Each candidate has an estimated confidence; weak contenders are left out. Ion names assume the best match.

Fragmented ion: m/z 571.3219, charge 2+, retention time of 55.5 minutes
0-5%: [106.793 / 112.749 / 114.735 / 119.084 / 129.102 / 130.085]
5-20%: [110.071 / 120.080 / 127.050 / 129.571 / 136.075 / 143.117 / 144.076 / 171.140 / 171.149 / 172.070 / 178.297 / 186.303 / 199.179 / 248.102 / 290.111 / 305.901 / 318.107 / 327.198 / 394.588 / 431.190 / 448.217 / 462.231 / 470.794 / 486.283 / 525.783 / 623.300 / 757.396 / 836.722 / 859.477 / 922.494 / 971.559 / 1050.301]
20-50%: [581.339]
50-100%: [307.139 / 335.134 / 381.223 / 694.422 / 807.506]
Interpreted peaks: 381.223 (y3), 581.339 (y5), 694.422 (y6), 807.506 (y7), 172.070 (b1), 335.134 (b2), 448.217 (b3), 129.102 (y1-H2O), 130.085 (y1-NH3), 318.107 (b2-NH3), 431.190 (b3-NH3), 144.076 (a1), 307.139 (a2), 110.071 (Imm-H), 136.075 (Imm-Y)
Interpretation: [+57.0215]-NYLLSLPHK [low, 50%]; or other [low, 50%]
Observed mass: 1140.629 Da

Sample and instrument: The sample analysed here came from Homo sapiens. Exploratory study of the proteome of neuromelanin granules and the surrounding substantia nigra tissue, isolated by laser microdissection from post-mortem brains of dementia with Lewy bodies cases and healthy controls. Global label-free data-dependent proteomics was validated by targeted parallel reaction monitoring. The proteins underwent trypsin digestion. Instrument: Orbitrap Fusion Lumos; fragmentation: HCD.